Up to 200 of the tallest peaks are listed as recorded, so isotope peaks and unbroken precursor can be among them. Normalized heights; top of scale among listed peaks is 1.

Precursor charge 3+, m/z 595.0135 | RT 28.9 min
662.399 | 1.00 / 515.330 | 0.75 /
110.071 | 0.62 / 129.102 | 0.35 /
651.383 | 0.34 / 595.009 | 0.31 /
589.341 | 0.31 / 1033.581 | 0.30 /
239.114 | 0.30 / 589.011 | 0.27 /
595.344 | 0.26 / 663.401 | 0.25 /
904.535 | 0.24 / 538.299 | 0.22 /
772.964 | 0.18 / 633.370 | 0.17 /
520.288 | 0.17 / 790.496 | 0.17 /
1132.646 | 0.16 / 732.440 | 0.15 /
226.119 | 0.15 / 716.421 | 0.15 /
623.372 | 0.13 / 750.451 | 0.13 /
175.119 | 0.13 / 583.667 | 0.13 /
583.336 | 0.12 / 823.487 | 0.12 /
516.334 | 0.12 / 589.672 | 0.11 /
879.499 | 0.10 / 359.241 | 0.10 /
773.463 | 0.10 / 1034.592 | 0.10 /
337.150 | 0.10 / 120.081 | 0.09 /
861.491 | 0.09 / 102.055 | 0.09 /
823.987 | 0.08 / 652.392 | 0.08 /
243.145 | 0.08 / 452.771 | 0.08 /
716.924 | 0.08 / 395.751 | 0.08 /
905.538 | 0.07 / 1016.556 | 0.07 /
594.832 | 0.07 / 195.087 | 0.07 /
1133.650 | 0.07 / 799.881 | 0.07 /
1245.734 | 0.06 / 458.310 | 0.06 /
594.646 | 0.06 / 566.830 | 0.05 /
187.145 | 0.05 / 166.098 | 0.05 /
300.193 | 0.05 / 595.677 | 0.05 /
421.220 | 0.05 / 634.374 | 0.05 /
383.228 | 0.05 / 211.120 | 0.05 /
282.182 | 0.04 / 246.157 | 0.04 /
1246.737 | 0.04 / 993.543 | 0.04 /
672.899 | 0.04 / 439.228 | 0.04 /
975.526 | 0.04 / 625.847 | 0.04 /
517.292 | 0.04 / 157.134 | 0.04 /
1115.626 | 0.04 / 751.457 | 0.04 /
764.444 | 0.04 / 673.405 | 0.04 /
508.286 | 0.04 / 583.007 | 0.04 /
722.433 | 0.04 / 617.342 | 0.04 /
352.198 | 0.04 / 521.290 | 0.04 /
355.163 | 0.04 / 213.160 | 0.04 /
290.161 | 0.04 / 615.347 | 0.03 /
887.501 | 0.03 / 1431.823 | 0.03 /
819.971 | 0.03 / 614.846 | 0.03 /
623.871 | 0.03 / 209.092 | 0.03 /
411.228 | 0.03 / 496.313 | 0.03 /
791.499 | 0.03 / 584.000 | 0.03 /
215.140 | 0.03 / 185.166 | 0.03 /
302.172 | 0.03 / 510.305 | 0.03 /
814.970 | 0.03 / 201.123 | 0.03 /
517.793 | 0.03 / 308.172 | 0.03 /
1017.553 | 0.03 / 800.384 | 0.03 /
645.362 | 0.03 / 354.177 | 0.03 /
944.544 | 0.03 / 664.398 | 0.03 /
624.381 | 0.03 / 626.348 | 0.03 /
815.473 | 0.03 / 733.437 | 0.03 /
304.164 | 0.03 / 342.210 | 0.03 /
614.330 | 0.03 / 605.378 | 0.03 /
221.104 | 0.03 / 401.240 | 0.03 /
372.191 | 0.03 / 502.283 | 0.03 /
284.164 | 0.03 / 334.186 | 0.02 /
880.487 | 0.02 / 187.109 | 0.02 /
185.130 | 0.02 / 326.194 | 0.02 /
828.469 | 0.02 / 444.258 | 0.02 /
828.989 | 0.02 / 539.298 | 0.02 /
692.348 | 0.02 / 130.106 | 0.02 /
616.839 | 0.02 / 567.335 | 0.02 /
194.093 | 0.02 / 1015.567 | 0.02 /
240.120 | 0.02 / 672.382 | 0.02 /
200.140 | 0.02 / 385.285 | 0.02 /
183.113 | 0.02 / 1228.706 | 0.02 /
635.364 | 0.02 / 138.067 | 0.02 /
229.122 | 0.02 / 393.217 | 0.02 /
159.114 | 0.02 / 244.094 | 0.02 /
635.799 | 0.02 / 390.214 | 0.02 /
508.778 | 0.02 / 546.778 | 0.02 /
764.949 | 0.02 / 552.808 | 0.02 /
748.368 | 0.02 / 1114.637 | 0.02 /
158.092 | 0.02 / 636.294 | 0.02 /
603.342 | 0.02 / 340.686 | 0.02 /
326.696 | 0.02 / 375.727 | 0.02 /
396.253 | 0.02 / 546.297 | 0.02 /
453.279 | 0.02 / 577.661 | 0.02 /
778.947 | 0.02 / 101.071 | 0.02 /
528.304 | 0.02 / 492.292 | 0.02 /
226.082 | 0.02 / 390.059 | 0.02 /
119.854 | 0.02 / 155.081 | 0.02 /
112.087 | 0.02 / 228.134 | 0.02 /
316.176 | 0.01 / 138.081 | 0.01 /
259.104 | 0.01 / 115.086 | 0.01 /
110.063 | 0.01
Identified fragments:
- 175.119: y1
- 246.157: y2
- 359.241: y3
- 458.310: y4
- 515.330: y5
- 662.399: y6
- 790.496: y7
- 395.751: y7²⁺
- 904.535: y8
- 452.771: y8²⁺
- 1033.581: y9
- 517.292: y9²⁺
- 1132.646: y10
- 566.830: y10²⁺
- 1245.734: y11
- 623.372: y11²⁺
- 672.899: y12²⁺
- 1431.823: y13
- 716.421: y13²⁺
- 772.964: y14²⁺
- 823.487: y15²⁺
- 239.114: b2
- 352.198: b3
- 439.228: b4
- 538.299: b5
- 651.383: b6
- 326.194: b6²⁺
- 750.451: b7
- 375.727: b7²⁺
- 879.499: b8
- 993.543: b9
- 158.092: y1-NH3
- 342.210: y3-NH3
- 887.501: y8-NH3
- 444.258: y8-NH3²⁺
- 1015.567: y9-H2O
- 1016.556: y9-NH3
- 508.286: y9-H2O²⁺
- 508.778: y9-NH3²⁺
- 1114.637: y10-H2O
- 1115.626: y10-NH3
- 1228.706: y11-NH3
- 764.444: y14-NH3²⁺
- 814.970: y15-NH3²⁺
- 221.104: b2-H2O
- 334.186: b3-H2O
- 421.220: b4-H2O
- 520.288: b5-H2O
- 633.370: b6-H2O
- 732.440: b7-H2O
- 861.491: b8-H2O
- 975.526: b9-H2O
- 552.808: b10-NH3²⁺
- 625.847: b11-H2O²⁺
- 211.120: a2
- 510.305: a5
- 589.011: prec-H2O³⁺
- 595.009: prec³⁺
- 157.134: internal LA-CO
- 159.114: internal SV-CO
- 183.113: internal IS-H2O
- 185.130: internal LA
- 185.166: internal VL-CO
- 187.109: internal SV
- 187.145: internal TI-CO
- 201.123: internal IS
- 213.160: internal VL
- 215.140: internal TI
- 226.082: internal EN-H2O
- 243.145: internal NK
- 244.094: internal EN
- 282.182: internal ISV-H2O
- 300.193: internal ISV
- 302.172: internal TIS
- 304.164: internal FGV
- 354.177: internal ENK-H2O
- 372.191: internal ENK
- 390.214: internal NKF
- 401.240: internal TISV
- 102.055: Imm-E
- 110.071: Imm-H
- 112.087: Imm-R-NH3
- 120.081: Imm-F
- 240.120: b2 M+1
- 326.696: b6²⁺ M+1
- 396.253: y7²⁺ M+1
- 516.334: y5 M+1
- 517.793: y9²⁺ M+1
- 521.290: b5-H2O M+1
- 539.298: b5 M+1
- 567.335: y10²⁺ M+1
- 589.341: prec-H2O³⁺ M+1
- 589.672: prec-H2O³⁺ M+2
- 595.344: prec³⁺ M+1
- 595.677: prec³⁺ M+2
- 623.871: y11²⁺ M+1
- 626.348: b11-H2O²⁺ M+1
- 634.374: b6-H2O M+1
- 652.392: b6 M+1
- 663.401: y6 M+1
- 673.405: y12²⁺ M+1
- 716.924: y13²⁺ M+1
- 733.437: b7-H2O M+1
- 751.457: b7 M+1
- 764.949: y14-NH3²⁺ M+1
- 773.463: y14²⁺ M+1
- 791.499: y7 M+1
- 815.473: y15-NH3²⁺ M+1
- 823.987: y15²⁺ M+1
- 905.538: y8 M+1
- 1017.553: y9-NH3 M+1
- 1034.592: y9 M+1
- 1133.650: y10 M+1
- 1246.737: y11 M+1
Hits: {"HTISVLVENKFGVLAR": "99%"}
Mods: none; Calculated mass: 1782.0152 Da; Precursor error: +1.9 ppm; Matched intensity: 81%; Backbone bonds with an ion: 15 of 15; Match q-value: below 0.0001; Protein: Acetolactate synthase small subunit (Amuc_0809, B2UQA7)

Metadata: Sample from Akkermansia muciniphila ATCC BAA-835. Cell pellets lysed by sonication in Tris buffer, proteins reduced, alkylated and trypsin digested; peptides analysed by nanoLC-MS/MS on an nLC1000 with an Orbitrap Exploris 480. Sample details: strain: MucT (ATCC BAA-835); material: cells; medium: basal medium; treatment: vehicle control; time: 12 h. Proteolysis was carried out with trypsin. Acquired on Orbitrap Exploris 480 with HCD.